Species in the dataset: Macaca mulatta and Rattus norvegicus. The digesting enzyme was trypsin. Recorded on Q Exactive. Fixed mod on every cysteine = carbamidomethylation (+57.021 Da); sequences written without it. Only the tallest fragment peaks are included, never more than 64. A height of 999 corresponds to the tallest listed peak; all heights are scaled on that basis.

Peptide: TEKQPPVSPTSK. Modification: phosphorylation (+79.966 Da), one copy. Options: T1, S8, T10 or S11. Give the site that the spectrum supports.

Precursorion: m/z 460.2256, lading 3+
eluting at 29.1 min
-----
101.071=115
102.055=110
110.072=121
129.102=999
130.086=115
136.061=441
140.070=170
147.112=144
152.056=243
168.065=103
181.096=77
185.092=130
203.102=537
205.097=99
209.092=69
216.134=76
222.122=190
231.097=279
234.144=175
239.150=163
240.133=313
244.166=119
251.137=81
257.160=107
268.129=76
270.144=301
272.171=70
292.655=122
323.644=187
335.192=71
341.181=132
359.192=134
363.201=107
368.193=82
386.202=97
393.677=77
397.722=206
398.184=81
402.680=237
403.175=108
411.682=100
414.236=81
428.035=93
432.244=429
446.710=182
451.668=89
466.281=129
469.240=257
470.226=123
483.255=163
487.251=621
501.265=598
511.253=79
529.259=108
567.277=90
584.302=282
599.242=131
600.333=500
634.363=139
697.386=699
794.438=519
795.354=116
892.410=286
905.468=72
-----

The modification lies on S8, hence TEKQPPVS(+79.97)PTSK. ion(s): y3 at 335.192 and y4 at 432.244 | fits: S8 | does not fit: T10. A fit to y2 at 234.144, y3 at 335.192 and y4 at 432.244 is obtained with S8 and not with S11. Putting the modification on S8 matches b4 at 487.251, b5 at 584.302 and y8 at 892.410; putting it on T1 does not.

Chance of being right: 99%
Matched peaks: 101.07 -> imm(Q), 102.06 -> imm(E), 129.10 -> y1-H2O, 130.09 -> y1-NH3, 147.11 -> y1, 203.10 -> a2, 216.13 -> y2-H2O, 231.10 -> b2, 234.14 -> y2, 251.14 -> y5-H3PO4 2+, 257.16 -> int KQ, 292.66 -> b5 2+, 335.19 -> y3, 341.18 -> b6 2+, 359.19 -> b3, 368.19 -> int EKQ-H2O, 386.20 -> int EKQ, 397.72 -> y8-H3PO4 2+, 398.18 -> y7 2+, 414.24 -> y4-H2O, 432.24 -> y4, 446.71 -> y8 2+, 469.24 -> b4-H2O, 470.23 -> b4-NH3, 483.26 -> int EKQP, 487.25 -> b4, 501.27 -> y5-H3PO4, 567.28 -> b5-NH3, 584.30 -> b5, 599.24 -> y5, 600.33 -> y6-H3PO4, 697.39 -> y7-H3PO4, 794.44 -> y8-H3PO4, 892.41 -> y8